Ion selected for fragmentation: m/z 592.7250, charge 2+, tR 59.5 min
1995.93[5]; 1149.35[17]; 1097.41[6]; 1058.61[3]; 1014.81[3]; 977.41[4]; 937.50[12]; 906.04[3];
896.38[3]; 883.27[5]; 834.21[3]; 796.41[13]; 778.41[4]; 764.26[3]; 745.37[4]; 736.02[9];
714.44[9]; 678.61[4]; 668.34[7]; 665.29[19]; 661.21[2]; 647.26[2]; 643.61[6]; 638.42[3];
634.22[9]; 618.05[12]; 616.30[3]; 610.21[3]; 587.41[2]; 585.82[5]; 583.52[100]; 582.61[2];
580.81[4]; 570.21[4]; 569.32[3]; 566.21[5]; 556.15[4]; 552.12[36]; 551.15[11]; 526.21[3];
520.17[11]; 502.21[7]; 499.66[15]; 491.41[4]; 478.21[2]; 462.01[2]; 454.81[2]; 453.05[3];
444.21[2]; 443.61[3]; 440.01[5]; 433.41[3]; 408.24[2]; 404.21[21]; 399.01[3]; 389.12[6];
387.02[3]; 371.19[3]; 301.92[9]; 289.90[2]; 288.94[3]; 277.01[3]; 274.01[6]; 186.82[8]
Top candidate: DADSMNFDGGR
Reliability: confident, 99%
Molecular formula: C46H69N15O20S
Error: -17.7 ppm
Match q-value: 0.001
Protein match: Cadherin domain-containing protein, DUF4347 (dnm_038860, A0A975BLU0)
Protein's organism: Desulfonema magnum
Measured neutral mass: 1183.435 Da
Order not shown by the fragments: D1-A2, G9-R11
Fragment ions: 404.21 -> y4; 551.15 -> y5; 665.29 -> y6; 796.41 -> y7; 883.27 -> y8; 499.66 -> y9^2; 186.82 -> b2; 301.92 -> b3; 389.12 -> b4; 520.17 -> b5; 634.22 -> b6; 896.38 -> b8; 387.02 -> y4-NH3; 647.26 -> y6-H2O; 778.41 -> y7-H2O; 371.19 -> b4-H2O; 502.21 -> b5-H2O; 616.30 -> b6-H2O; 764.26 -> b7-NH3; 274.01 -> a3; 583.52 -> p-H2O^2

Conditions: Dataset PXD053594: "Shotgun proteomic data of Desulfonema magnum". The material is from Desulfonema magnum str. Montpellier. The sample: material: cells; medium: malate; extract: whole-cell lysate, in-solution tryptic digest (shotgun). enzyme=trypsin. The instrument was Bruker Daltonics amaZon series. Fragment m/z values are accurate only to about 0.5.